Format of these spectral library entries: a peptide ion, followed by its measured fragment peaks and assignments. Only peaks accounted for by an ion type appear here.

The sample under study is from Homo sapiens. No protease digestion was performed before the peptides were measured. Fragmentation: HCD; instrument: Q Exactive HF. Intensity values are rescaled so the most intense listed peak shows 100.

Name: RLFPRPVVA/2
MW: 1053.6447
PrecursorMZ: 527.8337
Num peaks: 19
86.097 94 immonium L/I
112.088 14 immonium R-NH3
120.081 22 immonium F
189.124 16 y2
253.167 6 b2-NH3
327.200 7 b5-NH3++
335.712 21 b5++
375.725 28 b6-NH3++
385.246 8 y4
417.263 12 b3
425.259 6 b7-NH3++
433.773 7 b7++
483.308 14 b8++
519.318 100 p-NH3++
638.401 12 y6
653.391 28 b5-NH3
785.469 15 y7
849.514 18 b7-NH3
898.554 17 y8
Certainty: 99%